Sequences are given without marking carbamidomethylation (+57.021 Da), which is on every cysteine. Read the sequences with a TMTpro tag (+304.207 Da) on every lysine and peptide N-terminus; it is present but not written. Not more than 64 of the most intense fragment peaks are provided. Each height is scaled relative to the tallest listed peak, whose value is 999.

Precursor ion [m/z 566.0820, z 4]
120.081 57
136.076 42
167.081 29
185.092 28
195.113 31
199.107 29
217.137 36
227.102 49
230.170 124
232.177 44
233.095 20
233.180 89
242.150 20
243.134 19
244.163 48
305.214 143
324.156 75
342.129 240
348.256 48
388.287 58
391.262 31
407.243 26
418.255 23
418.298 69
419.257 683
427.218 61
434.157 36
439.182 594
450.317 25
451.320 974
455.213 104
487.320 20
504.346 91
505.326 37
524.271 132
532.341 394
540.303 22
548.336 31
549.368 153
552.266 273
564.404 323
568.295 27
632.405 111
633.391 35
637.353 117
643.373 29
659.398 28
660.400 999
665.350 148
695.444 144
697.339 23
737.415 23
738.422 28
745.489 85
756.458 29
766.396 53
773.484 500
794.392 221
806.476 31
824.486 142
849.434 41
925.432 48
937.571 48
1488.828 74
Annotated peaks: {"660.400": "b3", "451.320": "y1", "419.257": "b1", "439.182": "int. PPED", "773.484": "b4", "532.341": "b2", "564.404": "y2", "552.266": "int. PPEDL", "342.129": "int. PED", "665.350": "int. PPEDLI", "695.444": "y3", "305.214": "cleaved tag", "824.486": "y4", "632.405": "a3", "455.213": "int. PEDL", "504.346": "a2", "745.489": "a4", "324.156": "int. PPE", "1488.828": "y10", "227.102": "int. PE", "937.571": "y5", "195.113": "int. PP", "391.262": "a1", "806.476": "y4-H2O", "643.373": "b3-NH3", "199.107": "int. PE-CO", "756.458": "b4-NH3", "568.295": "int. PEDLI", "697.339": "int. PEDLIE", "242.150": "int. LQ", "243.134": "int. IE"}
Possible identities:
1) NLQIPPEDLIEMLK [0.99]
Chemical formula: C90[13C]14H175N19[15N]4O29S | Theoretical neutral mass: 2260.2998 Da | Precursor mass error: -0.4 ppm | Precursor neutral mass: 2260.299 Da

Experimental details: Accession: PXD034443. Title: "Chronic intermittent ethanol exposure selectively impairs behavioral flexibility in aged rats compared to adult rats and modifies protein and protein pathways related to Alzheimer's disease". The biological material was derived from Rattus norvegicus. Hippocampus homogenized in 8 M urea/HEPES by sonication, reduced with TCEP, alkylated with iodoacetamide, trypsin digested; TMTpro labelled, fractionated, phosphopeptides enriched for phospho runs; analysed on Q Exactive HF. The sample: material: hippocampus; time: aged (70 weeks old at start); tmt mix: ethanol gavage and water gavage rats; fraction: 17. The protease here was trypsin. The instrument used was Q Exactive HF.